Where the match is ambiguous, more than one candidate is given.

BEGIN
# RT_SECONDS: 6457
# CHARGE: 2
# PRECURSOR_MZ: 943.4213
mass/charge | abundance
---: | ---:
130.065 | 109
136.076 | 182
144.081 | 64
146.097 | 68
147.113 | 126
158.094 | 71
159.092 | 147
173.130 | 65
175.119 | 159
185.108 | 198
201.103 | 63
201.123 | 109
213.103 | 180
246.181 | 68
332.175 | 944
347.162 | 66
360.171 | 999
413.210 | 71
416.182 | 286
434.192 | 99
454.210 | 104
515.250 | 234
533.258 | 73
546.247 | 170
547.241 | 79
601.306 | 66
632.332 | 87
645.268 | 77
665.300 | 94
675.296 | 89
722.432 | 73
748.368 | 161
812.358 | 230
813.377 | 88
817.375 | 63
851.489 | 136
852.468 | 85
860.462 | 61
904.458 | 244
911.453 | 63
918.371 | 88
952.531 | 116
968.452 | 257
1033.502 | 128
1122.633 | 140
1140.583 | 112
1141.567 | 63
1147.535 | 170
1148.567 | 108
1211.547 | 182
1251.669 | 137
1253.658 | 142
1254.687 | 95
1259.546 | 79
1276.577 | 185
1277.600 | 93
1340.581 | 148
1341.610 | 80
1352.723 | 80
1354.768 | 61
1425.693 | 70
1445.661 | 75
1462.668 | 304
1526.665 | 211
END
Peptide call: [Delta:H(2)C(2)]-FWWENEGVFSM[Oxidation]QQR
Estimated confidence: probable, 85%
Modified residues: an acetaldehyde adduct on the N-terminus and oxidation on M11
Monoisotopic mass: 1884.8254 Da
Matched intensity: 51%
Bond coverage: 8 of 13
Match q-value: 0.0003
Protein: Myeloperoxidase (MPO, P05164)
Protein positions: 678-691
Measured neutral mass: 1884.828 Da
Order not fixed by the main ion series: F1-W2, N5-E6, S10-Q13
Annotated peaks:
y1	175.119
y5	665.300
y6	812.358
y7	911.453
y8	968.452
y10	1211.547
y11	1340.581
y12	1526.665
b2	360.171
b3	546.247
b4	675.296
b6	918.371
y1-NH3	158.094
y5-CH4SO	601.306
y6-CH4SO	748.368
y8-CH4SO	904.458
y9-CH4SO	1033.502
y12-CH4SO	1462.668
a1	146.097
a2	332.175
immonium W	159.092

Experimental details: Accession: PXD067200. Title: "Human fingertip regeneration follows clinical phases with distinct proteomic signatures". The biological material was derived from Homo sapiens. Experimental condition: material: wound fluid; clinical group: fingertip amputation wound; treatment: silicone finger cap. The proteins underwent trypsin digestion. Acquired on Q Exactive HF.